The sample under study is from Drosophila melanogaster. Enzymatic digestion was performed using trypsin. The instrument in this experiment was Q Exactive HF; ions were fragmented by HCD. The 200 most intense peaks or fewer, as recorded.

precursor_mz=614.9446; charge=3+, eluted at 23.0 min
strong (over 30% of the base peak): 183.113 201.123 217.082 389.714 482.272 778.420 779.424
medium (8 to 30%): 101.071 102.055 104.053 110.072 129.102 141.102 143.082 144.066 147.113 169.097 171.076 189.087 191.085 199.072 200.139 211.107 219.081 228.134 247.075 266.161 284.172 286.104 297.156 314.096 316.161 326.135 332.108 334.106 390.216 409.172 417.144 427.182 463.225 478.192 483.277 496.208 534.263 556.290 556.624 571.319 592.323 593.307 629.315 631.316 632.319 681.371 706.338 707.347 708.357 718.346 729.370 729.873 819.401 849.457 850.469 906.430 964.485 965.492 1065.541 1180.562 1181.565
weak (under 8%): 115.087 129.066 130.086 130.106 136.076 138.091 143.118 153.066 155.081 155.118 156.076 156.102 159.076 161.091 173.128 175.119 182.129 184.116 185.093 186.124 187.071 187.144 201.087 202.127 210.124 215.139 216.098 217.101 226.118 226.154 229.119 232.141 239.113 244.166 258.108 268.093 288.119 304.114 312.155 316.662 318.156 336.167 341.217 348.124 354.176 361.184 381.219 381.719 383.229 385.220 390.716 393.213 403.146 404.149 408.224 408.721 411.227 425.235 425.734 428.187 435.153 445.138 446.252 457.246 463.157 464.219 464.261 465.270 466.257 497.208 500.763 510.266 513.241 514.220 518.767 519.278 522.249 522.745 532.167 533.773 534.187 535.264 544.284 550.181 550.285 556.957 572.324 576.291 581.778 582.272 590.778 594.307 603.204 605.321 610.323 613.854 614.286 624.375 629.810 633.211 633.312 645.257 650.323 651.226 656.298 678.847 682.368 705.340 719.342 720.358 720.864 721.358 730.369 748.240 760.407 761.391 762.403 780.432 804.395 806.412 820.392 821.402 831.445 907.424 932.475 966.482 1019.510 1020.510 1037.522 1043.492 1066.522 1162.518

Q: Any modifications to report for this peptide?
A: No modification to report.

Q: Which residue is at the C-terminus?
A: Lysine, i.e. K.

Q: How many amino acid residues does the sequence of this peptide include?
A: 17 amino acid residues.

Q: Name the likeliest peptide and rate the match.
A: {"EVDTSMDTDAPAQPTHK": 0.99}

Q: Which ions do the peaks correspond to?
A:
101.071 immonium Q
102.055 a1
104.053 immonium M
110.072 immonium H
129.102 y1-H2O
130.086 y1-NH3
130.106 y1-H2O M+1
141.102 internal-AP-CO
147.113 y1
159.076 internal-DA-CO
161.091 internal-TS-CO
169.097 internal-AP
171.076 internal-TS-H2O
187.071 internal-DA
189.087 internal-TS
191.085 internal-SM-CO
199.072 internal-DT-H2O
201.123 a2
202.127 a2 M+1
211.107 b2-H2O
217.082 internal-DT
219.081 internal-SM
226.118 internal-QP
229.119 b2
239.113 internal-TH
247.075 internal-MD
266.161 y2-H2O
284.172 y2
286.104 internal-DTS-H2O
288.119 internal-TDA
297.156 y5-NH3^2
304.114 internal-DTS
314.096 internal-DTD-H2O
318.156 internal-PTH-H2O
326.135 b3-H2O
332.108 internal-DTD
334.106 internal-SMD
336.167 internal-PTH
348.124 internal-MDT
385.220 y3
389.714 y7^2
390.216 y7^2 M+1
390.716 y7^2 M+2
403.146 internal-DTDA
404.149 internal-DTDA M+1
425.235 y8^2
425.734 y8^2 M+1
427.182 b4-H2O
428.187 b4-H2O M+1
435.153 internal-DTSM
464.261 y4-H2O
482.272 y4
483.277 y4 M+1
514.220 b5-H2O
581.778 y11-H2O^2
582.272 y11-NH3^2
590.778 y11^2
592.323 y5-H2O
593.307 y5-NH3
594.307 y5-NH3 M+1
632.319 internal-PAQPTH
645.257 b6-H2O
656.298 y12^2
681.371 y6
682.368 y6 M+1
760.407 y7-H2O
761.391 y7-NH3
778.420 y7
779.424 y7 M+1
780.432 y7 M+2
831.445 y8-H2O
849.457 y8
964.485 y9
965.492 y9 M+1
1065.541 y10
1180.562 y11
1181.565 y11 M+1

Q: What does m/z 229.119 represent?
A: Identity of m/z 229.119: b2 - the first 2 residues (EV), charge 1+.

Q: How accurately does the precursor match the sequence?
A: Referenced to the computed m/z of 614.9440, the error is +1.0 ppm.

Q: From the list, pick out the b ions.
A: b2.